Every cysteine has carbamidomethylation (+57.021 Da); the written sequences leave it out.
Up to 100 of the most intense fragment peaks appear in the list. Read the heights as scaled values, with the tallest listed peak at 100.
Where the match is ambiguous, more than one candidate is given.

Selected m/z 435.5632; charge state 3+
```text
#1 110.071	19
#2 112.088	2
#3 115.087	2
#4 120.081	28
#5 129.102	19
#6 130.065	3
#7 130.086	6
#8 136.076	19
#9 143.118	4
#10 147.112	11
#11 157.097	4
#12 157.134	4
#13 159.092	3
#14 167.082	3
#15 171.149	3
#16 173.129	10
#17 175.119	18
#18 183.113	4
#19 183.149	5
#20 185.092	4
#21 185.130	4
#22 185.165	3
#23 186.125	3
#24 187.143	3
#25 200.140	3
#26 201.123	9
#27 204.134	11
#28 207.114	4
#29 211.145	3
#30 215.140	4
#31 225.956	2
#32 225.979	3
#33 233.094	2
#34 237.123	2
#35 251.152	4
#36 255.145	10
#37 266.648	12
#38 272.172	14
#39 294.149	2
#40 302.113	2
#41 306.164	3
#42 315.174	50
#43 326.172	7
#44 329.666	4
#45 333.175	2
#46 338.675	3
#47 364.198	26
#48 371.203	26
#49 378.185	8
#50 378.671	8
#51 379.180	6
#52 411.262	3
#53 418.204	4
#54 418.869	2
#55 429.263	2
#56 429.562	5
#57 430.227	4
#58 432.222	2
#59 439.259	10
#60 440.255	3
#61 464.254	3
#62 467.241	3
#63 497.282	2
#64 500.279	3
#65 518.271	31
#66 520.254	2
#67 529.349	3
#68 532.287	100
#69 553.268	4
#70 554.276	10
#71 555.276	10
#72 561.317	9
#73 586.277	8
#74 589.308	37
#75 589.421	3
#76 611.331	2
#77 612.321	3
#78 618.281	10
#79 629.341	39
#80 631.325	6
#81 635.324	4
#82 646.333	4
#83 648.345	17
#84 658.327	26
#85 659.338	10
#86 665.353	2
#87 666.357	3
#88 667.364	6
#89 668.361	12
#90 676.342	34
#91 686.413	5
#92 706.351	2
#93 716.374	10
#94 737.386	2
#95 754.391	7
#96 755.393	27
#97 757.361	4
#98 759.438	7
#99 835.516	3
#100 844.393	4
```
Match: RVDFASPPYPR
Estimated confidence: high
Elemental formula: C60H89N17O16 | Monoisotopic mass: 1303.6673 Da | Explained intensity: 55% | Cleavages seen: 7 of 10 | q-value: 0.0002 | Observed mass: 1303.668 Da | Order taken from the database: R1-D3, P8-Y9
Marked peaks:
m/z 175.119: y1
m/z 272.172: y2
m/z 532.287: y4
m/z 266.648: y4 2+
m/z 629.341: y5
m/z 315.174: y5 2+
m/z 716.374: y6
m/z 371.203: b3
m/z 518.271: b4
m/z 589.308: b5
m/z 676.342: b6
m/z 338.675: b6 2+
m/z 255.145: y2-NH3
m/z 418.204: y3-NH3
m/z 120.081: b2-NH3 2+
m/z 658.327: b6-H2O
m/z 329.666: b6-H2O 2+
m/z 561.317: a5
m/z 648.345: a6
m/z 429.562: precursor-H2O 3+
m/z 157.097: internal SP-CO
m/z 167.082: internal SP-H2O
m/z 185.092: internal SP
m/z 112.088: imm R-NH3
m/z 136.076: imm Y

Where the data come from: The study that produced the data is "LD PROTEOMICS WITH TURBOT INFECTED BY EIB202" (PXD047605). Taxonomy: Scophthalmus maximus. Sample details: material: liver lipid droplets; time: 48 hours post-injection; treatment: PBS injection (control). Protease: trypsin. Instrument: Q Exactive HF; fragmentation: HCD.